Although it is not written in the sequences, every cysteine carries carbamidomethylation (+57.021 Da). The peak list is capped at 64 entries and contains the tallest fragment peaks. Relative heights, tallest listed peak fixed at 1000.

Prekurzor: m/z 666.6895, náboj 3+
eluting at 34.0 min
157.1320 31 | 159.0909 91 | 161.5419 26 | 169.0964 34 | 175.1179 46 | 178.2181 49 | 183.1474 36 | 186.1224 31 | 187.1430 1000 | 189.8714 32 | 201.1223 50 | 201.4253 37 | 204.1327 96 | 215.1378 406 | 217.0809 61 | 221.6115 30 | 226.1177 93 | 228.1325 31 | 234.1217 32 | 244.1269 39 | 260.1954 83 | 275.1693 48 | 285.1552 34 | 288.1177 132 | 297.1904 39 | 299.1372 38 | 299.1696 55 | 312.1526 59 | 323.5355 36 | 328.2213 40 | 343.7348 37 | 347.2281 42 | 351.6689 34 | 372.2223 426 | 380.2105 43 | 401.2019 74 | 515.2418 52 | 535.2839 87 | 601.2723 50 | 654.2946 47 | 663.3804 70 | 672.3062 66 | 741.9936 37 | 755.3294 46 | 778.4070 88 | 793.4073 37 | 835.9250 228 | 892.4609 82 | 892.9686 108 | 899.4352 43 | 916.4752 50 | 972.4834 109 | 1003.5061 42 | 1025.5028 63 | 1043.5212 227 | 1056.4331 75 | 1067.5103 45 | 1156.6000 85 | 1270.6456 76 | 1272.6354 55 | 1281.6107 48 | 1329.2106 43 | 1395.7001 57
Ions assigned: 204.1327 y2+; 275.1693 y3+; 372.2223 y4+; 535.2839 y5+; 663.3804 y6+; 778.4070 y7+; 972.4834 y9+; 1043.5212 y10+; 1156.6000 y11+; 1270.6456 y12+; 835.9250 y16++; 892.4609 y17++; 215.1378 b2+; 328.2213 b3+; 186.1224 y2-H2O+; 1025.5028 y10-H2O+; 187.1430 a2+; 169.0964 internal PA; 201.1223 internal IS; 217.0809 internal SE; 226.1177 internal PAG; 228.1325 internal LN; 244.1269 internal DK; 288.1177 internal SEA; 299.1696 internal ALN; 401.2019 internal ISEA; 892.9686 y17++ isotope
Best hit: TLISEALNIAGHDKYPAGK [0.99]
Modifications: none | Error: -5.8 ppm | Bond coverage: 12 of 18 | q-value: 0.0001 | Protein: Pectin or pectate lyase-like protein Polysaccharide lyase family 1 (Fjoh_4098, A5FCG0) | Position in protein: 456-474 | Species: Flavobacterium johnsoniae | Observed mass: 1997.047 Da | Residues whose order the peaks leave open: T1-L2, S4-L7, G11-H12, G18-K19

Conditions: The sample material stems from Flavobacterium johnsoniae UW101. Recorded for this sample: strain: UW101; material: soluble fraction; extract: SDS-PAGE gel bands, trypsin digest. The peptides come from proteins digested with trypsin. Mass spectrometer used: Orbitrap Fusion Lumos.